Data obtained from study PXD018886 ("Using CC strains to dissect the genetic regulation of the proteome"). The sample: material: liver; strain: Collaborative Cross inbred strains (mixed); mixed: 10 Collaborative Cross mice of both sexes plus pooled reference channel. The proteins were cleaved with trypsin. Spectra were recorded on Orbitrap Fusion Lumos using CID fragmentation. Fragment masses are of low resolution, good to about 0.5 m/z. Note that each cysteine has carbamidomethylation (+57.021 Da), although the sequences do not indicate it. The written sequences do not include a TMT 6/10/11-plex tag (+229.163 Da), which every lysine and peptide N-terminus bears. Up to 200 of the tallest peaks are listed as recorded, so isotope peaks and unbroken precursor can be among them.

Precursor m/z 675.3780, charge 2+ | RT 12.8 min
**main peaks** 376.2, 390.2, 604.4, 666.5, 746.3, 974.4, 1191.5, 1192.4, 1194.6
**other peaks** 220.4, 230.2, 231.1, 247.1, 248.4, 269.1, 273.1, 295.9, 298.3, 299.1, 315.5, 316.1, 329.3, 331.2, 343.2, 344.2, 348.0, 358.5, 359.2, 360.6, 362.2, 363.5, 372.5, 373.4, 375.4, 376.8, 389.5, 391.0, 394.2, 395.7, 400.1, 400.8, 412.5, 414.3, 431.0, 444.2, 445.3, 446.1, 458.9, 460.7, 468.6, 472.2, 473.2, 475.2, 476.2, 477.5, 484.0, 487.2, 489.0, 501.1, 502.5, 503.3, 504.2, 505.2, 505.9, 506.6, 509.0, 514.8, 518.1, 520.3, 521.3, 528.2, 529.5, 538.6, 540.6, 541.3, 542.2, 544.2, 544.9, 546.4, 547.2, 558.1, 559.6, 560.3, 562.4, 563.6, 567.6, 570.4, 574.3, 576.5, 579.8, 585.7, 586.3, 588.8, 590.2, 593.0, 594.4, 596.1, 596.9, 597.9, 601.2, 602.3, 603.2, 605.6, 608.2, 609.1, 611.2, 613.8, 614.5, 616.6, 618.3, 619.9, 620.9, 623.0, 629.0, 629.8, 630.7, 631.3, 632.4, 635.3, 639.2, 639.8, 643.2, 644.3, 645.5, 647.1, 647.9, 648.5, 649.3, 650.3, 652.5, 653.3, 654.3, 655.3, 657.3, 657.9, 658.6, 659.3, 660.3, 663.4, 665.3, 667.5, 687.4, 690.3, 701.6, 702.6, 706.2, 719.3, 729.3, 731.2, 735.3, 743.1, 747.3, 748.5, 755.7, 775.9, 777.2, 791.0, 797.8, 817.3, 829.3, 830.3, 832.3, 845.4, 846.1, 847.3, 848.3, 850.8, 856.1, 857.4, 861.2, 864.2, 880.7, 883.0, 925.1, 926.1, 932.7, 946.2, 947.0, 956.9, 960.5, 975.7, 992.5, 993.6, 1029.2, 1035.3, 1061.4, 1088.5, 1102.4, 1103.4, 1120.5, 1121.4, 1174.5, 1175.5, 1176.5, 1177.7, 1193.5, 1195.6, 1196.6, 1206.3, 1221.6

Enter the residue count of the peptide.
Residues: 7.

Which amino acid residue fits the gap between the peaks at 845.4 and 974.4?
A gap of 129.0 fits glutamate (E), residue mass 129.0.

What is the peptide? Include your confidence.
CLQDVEK
Estimated confidence: almost certain

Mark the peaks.
- a1, 362.2
- y1, 376.2
- b1, 390.2
- b1 isotope, 391.0
- a2, 475.2
- b2, 503.3
- b2 isotope, 504.2
- y2, 505.2
- y3, 604.4
- y3 isotope, 605.6
- b3, 631.3
- b3 isotope, 632.4
- prec-H2O 2+, 666.5
- y4, 719.3
- b4, 746.3
- b4 isotope, 747.3
- y5-NH3, 830.3
- b5, 845.4
- y5, 847.3
- y5 isotope, 848.3
- y6, 960.5
- b6, 974.4

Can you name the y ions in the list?
y1, y2, y3, y4, y5 and y6.

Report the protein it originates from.
Carboxylesterase 3B (Ces3b, Q8VCU1), residues 100 to 106.

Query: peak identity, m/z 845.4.
That peak, m/z 845.4, is b5: the first 5 residues (CLQDV), charge 1+.

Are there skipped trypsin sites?
None were missed.